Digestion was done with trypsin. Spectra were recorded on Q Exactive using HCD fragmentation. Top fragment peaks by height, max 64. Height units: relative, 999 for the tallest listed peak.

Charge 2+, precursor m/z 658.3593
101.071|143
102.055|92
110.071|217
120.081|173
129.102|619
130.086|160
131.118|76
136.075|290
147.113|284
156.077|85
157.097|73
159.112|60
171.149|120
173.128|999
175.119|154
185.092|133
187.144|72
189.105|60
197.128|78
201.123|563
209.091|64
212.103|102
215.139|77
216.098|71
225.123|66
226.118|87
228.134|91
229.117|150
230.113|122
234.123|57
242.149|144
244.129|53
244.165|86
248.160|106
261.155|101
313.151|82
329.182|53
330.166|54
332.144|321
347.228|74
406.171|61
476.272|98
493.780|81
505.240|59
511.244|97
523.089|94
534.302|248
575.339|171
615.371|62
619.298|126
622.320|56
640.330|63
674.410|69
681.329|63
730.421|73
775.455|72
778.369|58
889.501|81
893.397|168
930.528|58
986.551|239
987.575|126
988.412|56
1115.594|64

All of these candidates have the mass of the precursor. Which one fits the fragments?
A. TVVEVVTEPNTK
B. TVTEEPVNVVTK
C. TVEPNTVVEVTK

C, namely TVEPNTVVEVTK. Tally of matched b and y ions: 4 for A, 5 for B and 13 for C.

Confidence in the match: secure, 99%
Fragment assignments: imm. E (102.055) | y1-H2O (129.102) | y1-NH3 (130.086) | y1 (147.113) | a2 (173.128) | b2 (201.123) | y2 (248.160) | PNT internal (313.151) | b3 (330.166) | y3 (347.228) | y4 (476.272) | y9^2+ (493.780) | y5 (575.339) | PNTVVE internal (640.330) | y6 (674.410) | y7 (775.455) | y8 (889.501) | y9 (986.551) | y10 (1115.594)